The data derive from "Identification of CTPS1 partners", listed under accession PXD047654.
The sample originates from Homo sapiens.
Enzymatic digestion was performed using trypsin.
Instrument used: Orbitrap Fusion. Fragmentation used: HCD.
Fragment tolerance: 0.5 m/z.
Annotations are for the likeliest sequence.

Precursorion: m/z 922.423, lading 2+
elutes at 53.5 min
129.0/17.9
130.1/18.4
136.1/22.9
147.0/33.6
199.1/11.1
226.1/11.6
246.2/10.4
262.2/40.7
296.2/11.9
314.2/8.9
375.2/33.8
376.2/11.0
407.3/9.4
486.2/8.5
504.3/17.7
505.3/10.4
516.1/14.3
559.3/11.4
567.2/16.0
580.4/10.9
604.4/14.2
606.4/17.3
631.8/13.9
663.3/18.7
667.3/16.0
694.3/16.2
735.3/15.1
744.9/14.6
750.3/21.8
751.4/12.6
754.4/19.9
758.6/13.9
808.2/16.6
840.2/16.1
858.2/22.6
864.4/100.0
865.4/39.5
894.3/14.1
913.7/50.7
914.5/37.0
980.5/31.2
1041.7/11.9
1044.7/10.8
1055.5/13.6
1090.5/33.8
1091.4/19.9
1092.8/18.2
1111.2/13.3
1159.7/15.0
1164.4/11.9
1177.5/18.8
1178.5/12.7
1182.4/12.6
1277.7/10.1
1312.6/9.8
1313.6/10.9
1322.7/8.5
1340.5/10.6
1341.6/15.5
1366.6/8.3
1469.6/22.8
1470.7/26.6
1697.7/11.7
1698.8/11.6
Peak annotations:
y1 +K	147.0
y2 +D	262.2
y3 +L	375.2
y4 +E	504.3
y5 +Y	667.3
y6 +S	754.4
y8 +PE	980.5
b1 +[Acetyl]-S	130.1
b4 +TRE	516.1
b6 +SF	750.3
b7 +N	864.4
b9 +PE	1090.5
b10 +S	1177.5
b11 +Y	1340.5
b12 +E	1469.6
b12++	735.3
b14 +LD	1697.7
y1-H2O	129.0
y4-H2O	486.2
p-H2O++	913.7
imm Y	136.1
y3 isotope	376.2
b6 isotope	751.4
b7 isotope	865.4
b9 isotope	1091.4
b10 isotope	1178.5
b14 isotope	1698.8
Leading candidate: [Acetyl]-STRESFNPESYELDK
Reliability: confident, 98%
Mods: acetylation on the N-terminus; Chemical formula: C79H118N20O31; Share of listed intensity explained: 56%; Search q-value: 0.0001; Taxon: Homo sapiens